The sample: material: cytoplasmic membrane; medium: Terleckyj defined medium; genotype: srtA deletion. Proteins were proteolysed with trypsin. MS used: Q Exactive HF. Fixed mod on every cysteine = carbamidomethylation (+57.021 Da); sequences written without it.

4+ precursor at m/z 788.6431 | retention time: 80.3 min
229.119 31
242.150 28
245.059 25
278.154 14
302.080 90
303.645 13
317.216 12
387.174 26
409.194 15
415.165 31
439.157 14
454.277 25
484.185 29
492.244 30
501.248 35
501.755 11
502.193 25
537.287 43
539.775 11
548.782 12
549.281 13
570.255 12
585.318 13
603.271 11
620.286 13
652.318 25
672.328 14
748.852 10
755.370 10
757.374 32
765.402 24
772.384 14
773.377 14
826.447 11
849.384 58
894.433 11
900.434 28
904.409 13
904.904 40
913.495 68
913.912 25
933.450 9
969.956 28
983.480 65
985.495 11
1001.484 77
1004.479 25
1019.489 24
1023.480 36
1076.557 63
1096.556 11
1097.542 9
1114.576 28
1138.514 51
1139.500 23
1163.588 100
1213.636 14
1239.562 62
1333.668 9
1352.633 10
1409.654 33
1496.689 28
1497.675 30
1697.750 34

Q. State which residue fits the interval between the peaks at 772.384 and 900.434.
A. The two peaks differ by 128.050; this matches glutamine (Q), residue mass 128.059.

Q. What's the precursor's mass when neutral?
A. With 1.00728 as the proton mass, (m/z − 1.00728) × 4 = 3150.543 Da.

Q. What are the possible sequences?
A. DLGTQKEQTIVIQSNSGLTDEEIDKMMK
Conf.: high

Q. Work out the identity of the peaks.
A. {"229.119": "b2", "242.150": "int. IQ", "278.154": "y2", "409.194": "y3", "492.244": "b9-H2O^2", "501.248": "b9^2", "537.287": "y4", "548.782": "b10-H2O^2", "549.281": "b10-NH3^2", "620.286": "y10^2", "652.318": "y5", "748.852": "y13^2", "755.370": "b7-NH3", "765.402": "y6", "772.384": "b7", "849.384": "y15^2", "894.433": "y7", "900.434": "b8", "904.409": "y16-H2O^2", "904.904": "y16-NH3^2", "969.956": "y17^2", "983.480": "b9-H2O", "1001.484": "b9", "1019.489": "y18^2", "1023.480": "y8", "1096.556": "b10-H2O", "1097.542": "b10-NH3", "1114.576": "b10", "1138.514": "y9", "1213.636": "b11", "1239.562": "y10", "1352.633": "y11", "1409.654": "y12", "1496.689": "y13", "1697.750": "y15"}

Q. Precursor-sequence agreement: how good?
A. theoretical_mz=788.6429; error=+0.3 ppm.

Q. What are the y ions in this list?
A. y2, y3, y4, y5, y6, y7, y8, y9, y10, y11, y12, y13, y15, y17 and y18.

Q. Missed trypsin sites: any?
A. 2 in total, after K6 and K25.

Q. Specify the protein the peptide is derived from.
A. Chaperone protein DnaK (dnaK, O06942), residues 460 to 487.